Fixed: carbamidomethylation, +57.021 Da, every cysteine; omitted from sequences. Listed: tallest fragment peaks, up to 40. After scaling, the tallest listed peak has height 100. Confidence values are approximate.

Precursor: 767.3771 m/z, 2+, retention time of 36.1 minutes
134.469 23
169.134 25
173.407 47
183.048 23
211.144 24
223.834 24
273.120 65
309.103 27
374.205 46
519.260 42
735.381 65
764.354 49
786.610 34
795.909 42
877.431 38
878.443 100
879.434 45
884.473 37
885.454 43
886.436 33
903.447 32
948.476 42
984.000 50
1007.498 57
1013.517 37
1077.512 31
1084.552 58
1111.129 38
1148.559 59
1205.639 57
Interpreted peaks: 273.120: b(4)+, 735.381: prec-CH4SO++, 764.354: y(6)+, 877.431: y(7)+, 884.473: y(8)-CH4SO+, 948.476: y(8)+, 1013.517: y(9)-CH4SO+, 1077.512: y(9)+, 1084.552: y(10)-CH4SO+, 1148.559: y(10)+
Plausible peptides:
* SGGAIAEALHTFGM[+15.9949]R - 90%
Modifications: oxidation on M14; Theoretical neutral mass: 1532.7406 Da; Mass error: -0.6 ppm; Cleavages seen: 6 of 14; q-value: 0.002; From protein: Acyl-CoA dehydrogenase (acdA2, A0A0D8FYM8); Location: 242-256; Precursor neutral mass: 1532.740 Da; Residues whose order the peaks leave open: S1-A4, H10-R15

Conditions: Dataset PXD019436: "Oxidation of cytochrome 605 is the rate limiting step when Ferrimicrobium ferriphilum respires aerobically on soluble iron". The sample is from Ferrimicrobium acidiphilum DSM 19497. Conditions of this sample: strain: DSM 19497; material: cells. Enzymatic digestion was performed using trypsin. Acquisition: HCD on Orbitrap Fusion.